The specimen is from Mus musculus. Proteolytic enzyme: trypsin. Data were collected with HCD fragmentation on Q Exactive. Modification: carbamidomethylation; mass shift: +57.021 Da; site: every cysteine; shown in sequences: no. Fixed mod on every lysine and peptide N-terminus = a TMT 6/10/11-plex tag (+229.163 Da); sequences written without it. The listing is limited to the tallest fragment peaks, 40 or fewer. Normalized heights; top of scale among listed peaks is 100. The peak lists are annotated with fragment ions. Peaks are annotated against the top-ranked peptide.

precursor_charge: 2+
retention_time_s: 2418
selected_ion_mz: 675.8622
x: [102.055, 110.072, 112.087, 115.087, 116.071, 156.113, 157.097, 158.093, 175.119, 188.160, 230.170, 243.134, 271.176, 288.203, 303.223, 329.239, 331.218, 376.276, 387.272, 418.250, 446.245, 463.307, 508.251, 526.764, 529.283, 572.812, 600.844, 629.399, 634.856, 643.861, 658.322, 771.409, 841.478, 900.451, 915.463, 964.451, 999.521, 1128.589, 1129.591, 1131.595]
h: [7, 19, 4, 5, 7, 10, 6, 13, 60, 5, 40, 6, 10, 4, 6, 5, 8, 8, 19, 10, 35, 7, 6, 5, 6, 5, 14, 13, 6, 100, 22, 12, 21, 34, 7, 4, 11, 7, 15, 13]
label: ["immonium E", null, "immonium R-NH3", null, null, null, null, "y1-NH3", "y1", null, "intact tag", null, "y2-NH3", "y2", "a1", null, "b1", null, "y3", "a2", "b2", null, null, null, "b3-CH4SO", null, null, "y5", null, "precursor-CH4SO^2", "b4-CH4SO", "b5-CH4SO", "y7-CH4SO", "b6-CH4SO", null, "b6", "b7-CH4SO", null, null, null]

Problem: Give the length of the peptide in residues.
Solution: 9 amino acid residues.

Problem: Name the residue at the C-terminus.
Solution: That is arginine (R).

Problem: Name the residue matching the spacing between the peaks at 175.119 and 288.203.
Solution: With a residue mass of 113.084, leucine or isoleucine (L/I) matches the gap of 113.084.

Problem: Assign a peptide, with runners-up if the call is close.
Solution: {"TDM[+15.9949]ELEVLR": 0.99}

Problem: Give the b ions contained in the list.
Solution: b1, b2 and b6.